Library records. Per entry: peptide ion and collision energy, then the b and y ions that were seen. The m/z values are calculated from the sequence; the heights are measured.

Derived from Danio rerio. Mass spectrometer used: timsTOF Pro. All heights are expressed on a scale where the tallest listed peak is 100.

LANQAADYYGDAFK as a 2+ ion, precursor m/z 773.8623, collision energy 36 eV
299.171 27 b3+
365.218 58 y3+
427.230 36 b4+
480.245 14 y4+
498.267 100 b5+
537.267 47 y5+
569.304 11 b6+
684.331 25 b7+
700.330 42 y6+
847.394 53 b8+
863.393 51 y7+
978.420 24 y8+
1049.457 12 y9+
1120.495 25 y10+
1248.553 39 y11+
1253.543 11 b12+
1362.596 16 y12+

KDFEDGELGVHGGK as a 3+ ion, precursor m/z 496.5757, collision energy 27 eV
204.134 25 y2+
261.156 57 y3+
318.137 33 b5++
334.198 36 y7++
391.198 30 b3+
398.215 67 y4+
398.719 53 y8++
427.230 35 y9++
496.222 6 b9++
497.283 13 y5+
520.240 27 b4+
549.265 7 y11++
554.305 100 y6+
614.286 28 b11++
622.799 33 y12++
635.267 20 b5+
667.389 22 y7+
671.307 29 b13++
692.289 38 b6+
821.331 18 b7+
853.453 24 y9+
968.480 17 y10+
991.437 26 b9+
1097.522 31 y11+

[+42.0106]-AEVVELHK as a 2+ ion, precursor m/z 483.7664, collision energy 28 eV
243.098 18 b2+
284.172 37 y2+
342.166 21 b3+
397.256 40 y3+
441.234 7 b4+
526.298 66 y4+
570.277 12 b5+
625.367 100 y5+
724.435 42 y6+
820.420 6 b7+
853.478 25 y7+

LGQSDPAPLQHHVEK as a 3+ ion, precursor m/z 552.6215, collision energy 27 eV
299.171 76 b3+
375.224 36 y3+
494.272 41 y8++
501.230 68 b5+
512.283 68 y4+
529.791 100 y9++
578.317 94 y10++
649.342 73 y5+
669.320 16 b7+
679.347 19 y12++
743.376 56 y13++
771.887 79 y14++
777.400 19 y6+
890.484 41 y7+
987.537 68 y8+
1058.574 17 y9+
1144.575 36 b11+

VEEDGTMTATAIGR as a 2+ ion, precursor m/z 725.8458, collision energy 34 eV
229.118 52 b2+
232.140 36 y2+
345.224 37 y3+
358.161 78 b3+
416.262 100 y4+
473.188 42 b4+
517.309 42 y5+
530.209 39 b5+
588.346 40 y6+
631.257 35 b6+
689.394 80 y7+
762.297 8 b7+
820.435 47 y8+
863.345 19 b8+
921.482 36 y9+
934.382 37 b9+
978.504 41 y10+
1035.430 8 b10+
1093.531 34 y11+
1106.467 19 b11+
1222.573 8 y12+

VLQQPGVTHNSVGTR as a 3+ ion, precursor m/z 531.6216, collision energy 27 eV
213.160 8 b2+
276.167 13 y2+
317.169 7 y6++
333.188 12 y3+
341.218 15 b3+
385.699 6 y7++
432.257 11 y4+
436.223 22 y8++
469.277 9 b4+
485.757 10 y9++
514.268 30 y10++
519.289 24 y5+
562.794 100 y11++
623.351 2 b6+
626.823 9 y12++
633.331 20 y6+
690.853 10 y13++
747.395 9 y14++
770.390 14 y7+
871.438 10 y8+
970.506 2 y9+
1027.528 14 y10+
1124.581 9 y11+
1252.639 4 y12+

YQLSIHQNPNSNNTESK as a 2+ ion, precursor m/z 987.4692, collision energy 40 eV
292.129 100 b2+
363.187 79 y3+
405.213 28 b3+
464.235 28 y4+
492.245 42 b4+
578.278 85 y5+
605.329 14 b5+
692.321 33 y6+
742.388 74 b6+
779.353 15 y7+
870.447 36 b7+
984.490 51 b8+
990.449 32 y9+
1104.492 72 y10+
1232.550 31 y11+

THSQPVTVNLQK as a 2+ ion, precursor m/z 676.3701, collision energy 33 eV
239.114 100 b2+
275.171 16 y2+
326.146 56 b3+
388.255 39 y3+
454.204 60 b4+
502.298 18 y4+
551.257 26 b5+
601.367 12 y5+
650.326 26 b6+
702.414 24 y6+
751.373 27 b7+
801.483 23 y7+
850.442 24 b8+
898.536 67 y8+
964.485 44 b9+
1026.594 5 y9+
1077.569 26 b10+
1113.626 31 y10+

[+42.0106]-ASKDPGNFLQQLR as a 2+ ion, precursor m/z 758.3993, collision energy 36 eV
288.203 23 y2+
329.182 54 b3+
416.262 66 y3+
444.209 90 b4+
541.262 7 b5+
544.320 40 y4+
598.283 18 b6+
657.404 45 y5+
712.326 33 b7+
804.473 26 y6+
859.394 28 b8+
918.516 26 y7+
972.479 7 b9+
975.537 67 y8+
1072.590 100 y9+
1100.537 24 b10+
1187.617 64 y10+